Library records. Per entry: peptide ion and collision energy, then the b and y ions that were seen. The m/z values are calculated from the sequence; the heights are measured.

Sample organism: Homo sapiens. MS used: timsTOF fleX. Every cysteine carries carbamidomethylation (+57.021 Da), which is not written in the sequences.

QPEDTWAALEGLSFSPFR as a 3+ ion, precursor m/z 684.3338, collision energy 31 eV
(419.240 0.570) y3+
(506.272 0.798) y4+
(520.264 1.000) y9++
(571.236 0.737) b5+
(653.341 0.798) y5+
(740.373 0.938) y6+
(757.315 0.447) b6+
(828.352 0.526) b7+
(853.457 0.588) y7+
(899.389 0.386) b8+
(910.478 0.368) y8+
(1012.473 0.535) b9+
(1039.521 0.298) y9+
(1141.516 0.526) b10+
(1198.537 0.263) b11+
(1223.642 0.868) y11+
(1311.622 0.298) b12+

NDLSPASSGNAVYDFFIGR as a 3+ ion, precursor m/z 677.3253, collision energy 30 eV
(343.161 0.422) b3+
(345.224 0.815) y3+
(430.193 0.682) b4+
(459.229 0.882) y7++
(492.293 1.000) y4+
(598.283 0.600) b6+
(639.361 0.719) y5+
(685.315 0.526) b7+
(754.388 0.645) y6+
(800.891 0.941) y15++
(829.369 0.296) b9+
(844.407 0.422) y16++
(900.949 0.459) y17++
(917.452 0.941) y7+
(943.412 0.348) b10+
(1014.449 0.289) b11+
(1016.520 0.571) y8+
(1087.557 0.074) y9+
(1113.517 0.519) b12+

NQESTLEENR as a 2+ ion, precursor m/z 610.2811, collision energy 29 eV
(243.109 0.397) b2+
(372.151 0.505) b3+
(418.204 1.000) y3+
(459.183 0.392) b4+
(547.247 0.871) y4+
(660.331 0.273) y5+
(673.315 0.325) b6+
(761.379 0.211) y6+
(848.411 0.670) y7+
(977.453 0.485) y8+

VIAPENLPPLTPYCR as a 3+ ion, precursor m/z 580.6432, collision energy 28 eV
(498.213 0.525) y3+
(502.255 0.561) y8++
(510.292 1.000) b5+
(595.266 0.281) y4+
(624.335 0.496) b6+
(696.313 0.590) y5+
(737.419 0.583) b7+
(809.397 0.360) y6+
(834.472 0.590) b8+
(906.450 0.719) y7+
(1003.503 0.151) y8+

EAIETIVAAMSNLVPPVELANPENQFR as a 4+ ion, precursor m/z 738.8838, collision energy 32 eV
(395.696 1.000) y6++
(443.214 0.819) b4+
(450.246 0.457) y3+
(452.717 0.983) y7++
(544.778 0.526) y9++
(564.289 0.474) y4+
(657.345 0.466) b6+
(693.331 0.655) y5+
(755.886 0.879) y13++
(756.414 0.604) b7+
(790.384 0.543) y6+
(805.420 0.776) y14++
(827.451 0.302) b8+
(898.488 0.629) b9+
(904.427 0.431) y7+
(1029.529 0.483) b10+
(1116.561 0.302) b11+
(1510.765 0.095) y13+

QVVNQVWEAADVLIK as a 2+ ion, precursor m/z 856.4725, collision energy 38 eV
(373.281 0.615) y3+
(441.246 0.364) b4+
(587.376 0.210) y5+
(658.413 0.790) y6+
(668.373 0.182) b6+
(729.451 0.469) y7+
(854.452 0.566) b7+
(858.493 1.000) y8+
(983.495 0.545) b8+
(1044.572 0.252) y9+
(1054.532 0.524) b9+
(1143.641 0.531) y10+
(1271.699 0.322) y11+
(1385.742 0.482) y12+

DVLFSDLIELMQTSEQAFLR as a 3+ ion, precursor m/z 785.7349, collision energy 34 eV
(435.271 0.628) y3+
(506.309 0.837) y4+
(605.798 1.000) y10++
(634.367 0.442) y5+
(763.410 0.942) y6+
(790.398 0.802) b7+
(850.442 0.814) y7+
(903.482 0.872) b8+
(940.975 0.663) y16++
(951.489 0.953) y8+
(1014.509 0.791) y17++
(1071.051 0.488) y18++
(1079.548 0.988) y9+
(1145.609 0.500) b10+
(1210.589 0.523) y10+

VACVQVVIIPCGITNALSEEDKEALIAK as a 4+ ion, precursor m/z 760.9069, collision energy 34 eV
(444.318 0.133) y4+
(515.355 0.233) y5+
(558.270 0.272) b5+
(616.822 0.227) y11++
(657.339 0.210) b6+
(673.364 0.375) y12++
(708.883 0.424) y13++
(756.407 0.230) b7+
(772.493 0.094) y7+
(816.428 0.256) y15++
(869.491 0.485) b8+
(872.970 0.223) y16++
(981.496 0.172) y18++
(982.575 0.204) b9+
(1030.022 1.000) y19++
(1086.564 0.379) y20++
(1143.106 0.275) y21++
(1145.605 0.084) y10+
(1296.680 0.036) b12+
(1345.721 0.197) y12+

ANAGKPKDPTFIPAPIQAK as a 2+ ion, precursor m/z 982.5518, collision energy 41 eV
(442.241 0.510) b5+
(539.294 0.667) b6+
(556.345 1.000) y5+
(667.389 0.448) b7+
(724.435 0.396) y7+
(782.416 0.677) b8+
(837.519 0.677) y8+
(984.588 0.698) y9+
(1127.584 0.115) b11+
(1240.668 0.302) b12+
(1522.863 0.156) y14+

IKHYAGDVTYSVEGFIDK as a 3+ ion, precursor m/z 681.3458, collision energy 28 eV
(262.140 0.214) y2+
(354.682 0.209) y6++
(375.224 0.240) y3+
(379.245 0.230) b3+
(393.201 0.151) b7++
(442.735 0.240) b8++
(447.732 0.240) y8++
(493.259 0.479) b9++
(522.292 0.265) y4+
(529.264 0.189) y9++
(542.309 0.087) b4+
(574.790 1.000) b10++
(579.314 0.385) y5+
(579.787 0.184) y10++
(613.346 0.204) b5+
(618.306 0.436) b11++
(629.322 0.245) y11++
(667.841 0.212) b12++
(670.367 0.214) b6+
(708.356 0.428) y6+
(732.362 0.508) b13++
(750.865 0.145) y14++
(760.873 0.217) b14++
(785.394 0.487) b7+
(807.425 0.385) y7+
(832.396 0.179) y15++
(834.407 0.281) b15++
(884.462 0.447) b8+
(890.949 0.227) b16++
(894.457 0.916) y8+
(900.926 0.196) y16++
(948.462 0.207) b17++
(985.510 0.449) b9+
(1057.520 0.528) y9+
(1148.573 0.168) b10+
(1158.568 0.316) y10+
(1235.605 0.161) b11+

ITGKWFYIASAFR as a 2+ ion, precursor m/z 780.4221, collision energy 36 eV
(272.160 1.000) b3+
(551.294 0.705) y5+
(733.403 0.523) b6+
(827.441 0.909) y7+
(896.466 0.568) b7+
(974.509 0.352) y8+
(1160.589 0.614) y9+